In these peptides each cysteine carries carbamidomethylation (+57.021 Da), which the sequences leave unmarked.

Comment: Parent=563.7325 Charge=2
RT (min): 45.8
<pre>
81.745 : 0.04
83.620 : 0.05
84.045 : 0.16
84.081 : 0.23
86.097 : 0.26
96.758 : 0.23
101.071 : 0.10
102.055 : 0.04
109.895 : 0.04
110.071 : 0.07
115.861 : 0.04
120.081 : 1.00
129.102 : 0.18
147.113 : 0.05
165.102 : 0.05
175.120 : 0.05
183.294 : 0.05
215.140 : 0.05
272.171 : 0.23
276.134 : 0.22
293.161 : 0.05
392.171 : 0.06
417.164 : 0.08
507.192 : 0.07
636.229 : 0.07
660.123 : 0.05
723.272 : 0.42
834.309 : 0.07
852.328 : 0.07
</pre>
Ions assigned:
mz,ion
175.120,y1
392.171,y3
507.192,y4
636.229,y5
723.272,y6
276.134,b3
834.309,y7-NH3
417.164,y7-H2O++
101.071,a2
84.045,E-H2O immonium
102.055,E immonium
120.081,F immonium
Match: AGFQSEDCGR - confident
PTMs: only the fixed ones
Calculated mass: 1125.4509 Da
Precursor error: -0.4 ppm
Explained intensity: 58%
Cleavages seen: 6 of 9
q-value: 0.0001
Protein: Calponin-homology (CH) domain-containing protein (TRIADDRAFT_61380, B3SAU1)
Protein positions: 523-532

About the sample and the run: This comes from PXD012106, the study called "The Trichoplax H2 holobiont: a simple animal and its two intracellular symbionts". The sample was taken from Trichoplax sp. H2. Conditions of this sample: material: whole animals. Proteolytic enzyme: trypsin. MS instrument: Q Exactive | fragmentation: HCD.